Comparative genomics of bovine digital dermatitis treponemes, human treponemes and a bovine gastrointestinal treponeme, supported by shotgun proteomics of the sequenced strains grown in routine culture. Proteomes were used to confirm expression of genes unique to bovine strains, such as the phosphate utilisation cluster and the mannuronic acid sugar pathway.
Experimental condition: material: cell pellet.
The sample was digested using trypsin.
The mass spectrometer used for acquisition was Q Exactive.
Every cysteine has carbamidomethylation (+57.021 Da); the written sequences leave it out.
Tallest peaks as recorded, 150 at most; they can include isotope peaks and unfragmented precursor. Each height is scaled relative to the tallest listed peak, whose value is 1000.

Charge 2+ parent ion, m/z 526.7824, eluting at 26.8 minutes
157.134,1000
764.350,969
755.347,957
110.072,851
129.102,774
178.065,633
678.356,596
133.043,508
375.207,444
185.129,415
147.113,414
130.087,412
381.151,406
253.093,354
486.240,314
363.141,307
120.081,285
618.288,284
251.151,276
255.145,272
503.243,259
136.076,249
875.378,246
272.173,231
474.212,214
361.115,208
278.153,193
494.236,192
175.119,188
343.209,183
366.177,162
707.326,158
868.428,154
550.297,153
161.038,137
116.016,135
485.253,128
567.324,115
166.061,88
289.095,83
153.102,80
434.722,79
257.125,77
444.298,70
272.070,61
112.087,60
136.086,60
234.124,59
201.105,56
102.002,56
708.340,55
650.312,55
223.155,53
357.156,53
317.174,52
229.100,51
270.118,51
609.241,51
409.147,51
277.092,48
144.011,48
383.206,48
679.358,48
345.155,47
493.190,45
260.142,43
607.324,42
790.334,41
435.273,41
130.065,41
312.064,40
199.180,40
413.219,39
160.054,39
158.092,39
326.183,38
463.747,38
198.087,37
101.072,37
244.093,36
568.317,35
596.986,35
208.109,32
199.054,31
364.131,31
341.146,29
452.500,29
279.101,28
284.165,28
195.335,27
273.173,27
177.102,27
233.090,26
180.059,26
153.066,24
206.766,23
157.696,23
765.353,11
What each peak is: 157.134 -> a2; 755.347 -> y6; 110.072 -> imm(H); 129.102 -> y1-H2O; 678.356 -> b6; 375.207 -> y3; 185.129 -> b2; 147.113 -> y1; 130.087 -> y1-NH3; 381.151 -> int(HDQ); 486.240 -> y4-NH3; 618.288 -> y5; 278.153 -> y2; 494.236 -> int(LHDQ); 366.177 -> int(LHD); 868.428 -> y7; 550.297 -> b5; 485.253 -> y4-H2O; 434.722 -> y7++; 357.156 -> int(QPM); 679.358 -> b6 M+1; 260.142 -> y2-H2O; 435.273 -> b4; 101.072 -> imm(Q); 341.146 -> int(DQP)
Sequence: ALLHDQPMK 0.99
Mods: none
Chemical formula: C46H77N13O13S
Matched intensity: 50%
Bonds covered: 7 of 8
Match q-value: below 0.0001
Protein match: Cytochrome bd ubiquinol oxidase subunit 1 (cydA, A0A0B7GTI3)
Residues: 241-249
Order taken from the database: A1-L2
Probably co-isolated: CQGGFCAPR [z=2] - 175.119 -> y1; 272.173 -> y2; 289.095 -> b2; 343.209 -> y3; 503.243 -> y4; 650.312 -> y5; 707.326 -> y6; 764.350 -> y7